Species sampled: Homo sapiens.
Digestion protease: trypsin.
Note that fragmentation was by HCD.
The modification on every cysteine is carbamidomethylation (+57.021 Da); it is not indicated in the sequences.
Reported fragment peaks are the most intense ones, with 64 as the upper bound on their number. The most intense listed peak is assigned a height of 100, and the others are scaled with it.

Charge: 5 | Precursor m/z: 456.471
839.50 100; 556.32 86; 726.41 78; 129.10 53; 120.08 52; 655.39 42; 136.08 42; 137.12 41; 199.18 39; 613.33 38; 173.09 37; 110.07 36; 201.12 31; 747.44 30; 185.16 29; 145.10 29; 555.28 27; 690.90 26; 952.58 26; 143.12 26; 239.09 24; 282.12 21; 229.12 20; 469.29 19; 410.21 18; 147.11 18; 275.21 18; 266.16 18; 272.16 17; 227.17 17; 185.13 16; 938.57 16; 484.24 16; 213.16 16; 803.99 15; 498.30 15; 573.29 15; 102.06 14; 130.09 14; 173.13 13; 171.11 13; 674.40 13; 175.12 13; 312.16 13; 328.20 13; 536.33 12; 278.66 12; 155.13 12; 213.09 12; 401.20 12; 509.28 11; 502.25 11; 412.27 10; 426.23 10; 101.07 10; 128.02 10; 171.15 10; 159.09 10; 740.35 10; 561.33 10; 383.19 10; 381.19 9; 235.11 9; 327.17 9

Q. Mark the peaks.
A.
m/z 147.11: y1
m/z 275.21: y2
m/z 412.27: y3
m/z 469.29: y4
m/z 556.32: y5
m/z 278.66: y5(2+)
m/z 655.39: y6
m/z 328.20: y6(2+)
m/z 690.90: y12(2+)
m/z 747.44: y13(2+)
m/z 803.99: y14(2+)
m/z 536.33: y14(3+)
m/z 173.09: b2
m/z 272.16: b3
m/z 401.20: b4
m/z 502.25: b5
m/z 573.29: b6
m/z 129.10: y1-H2O
m/z 130.09: y1-NH3
m/z 383.19: b4-H2O
m/z 484.24: b5-H2O
m/z 555.28: b6-H2O
m/z 145.10: a2
m/z 143.12: internal-AV-CO
m/z 171.11: internal-AV
m/z 185.16: internal-VL-CO
m/z 199.18: internal-LL-CO
m/z 201.12: internal-VE-CO
m/z 213.16: internal-VL
m/z 227.17: internal-LL
m/z 229.12: internal-VE
m/z 266.16: internal-HK
m/z 282.12: internal-SGH
m/z 410.21: internal-SGHK
m/z 102.06: imm(E)
m/z 110.07: imm(H)

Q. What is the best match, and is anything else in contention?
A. TAVETAVLLLRIDDIVSGHKK (99%)

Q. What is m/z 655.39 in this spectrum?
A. The annotation at m/z 655.39 is y6, which stands for the last 6 residues (VSGHKK), charge 1+.